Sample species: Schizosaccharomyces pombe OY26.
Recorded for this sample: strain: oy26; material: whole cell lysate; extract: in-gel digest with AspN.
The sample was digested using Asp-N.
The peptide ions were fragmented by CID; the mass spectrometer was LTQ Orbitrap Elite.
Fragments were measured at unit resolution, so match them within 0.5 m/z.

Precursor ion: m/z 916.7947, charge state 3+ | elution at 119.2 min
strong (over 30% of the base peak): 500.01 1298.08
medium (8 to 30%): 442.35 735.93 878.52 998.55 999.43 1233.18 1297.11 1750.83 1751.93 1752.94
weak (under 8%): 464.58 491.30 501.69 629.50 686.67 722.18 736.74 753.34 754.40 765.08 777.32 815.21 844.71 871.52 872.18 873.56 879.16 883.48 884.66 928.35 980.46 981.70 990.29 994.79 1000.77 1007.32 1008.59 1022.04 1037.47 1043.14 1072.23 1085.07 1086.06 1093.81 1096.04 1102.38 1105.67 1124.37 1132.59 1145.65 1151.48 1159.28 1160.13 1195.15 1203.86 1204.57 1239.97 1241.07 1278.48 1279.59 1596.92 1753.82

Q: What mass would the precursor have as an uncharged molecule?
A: Subtract 1.00728 from the m/z and multiply the result by 3: 2747.362 Da.

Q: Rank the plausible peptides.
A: DRRPASSIDPYLVTGIITETMFEH, probability 0.99

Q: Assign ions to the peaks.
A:
b9++ 500.01
y15 M+1 1751.93
y15 1750.83
b8++ 442.35
b9 998.55
y23+++ 878.52
b9 M+1 999.43
b23++ 1297.11
b13++ 735.93
b16++ 871.52
b9-H2O 980.46
b20++ 1093.81
y8 1007.32
b19++ 1043.14
b8 883.48
b7-NH3 753.34
y11 1278.48

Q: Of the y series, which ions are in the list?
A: y8, y11, y15 and y23.

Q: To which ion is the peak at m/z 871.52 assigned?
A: The ion b16++ gives the peak at m/z 871.52; it corresponds to the first 16 residues (DRRPASSIDPYLVTGI), charge 2+.

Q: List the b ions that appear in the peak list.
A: b8, b9, b13, b16, b19, b20 and b23.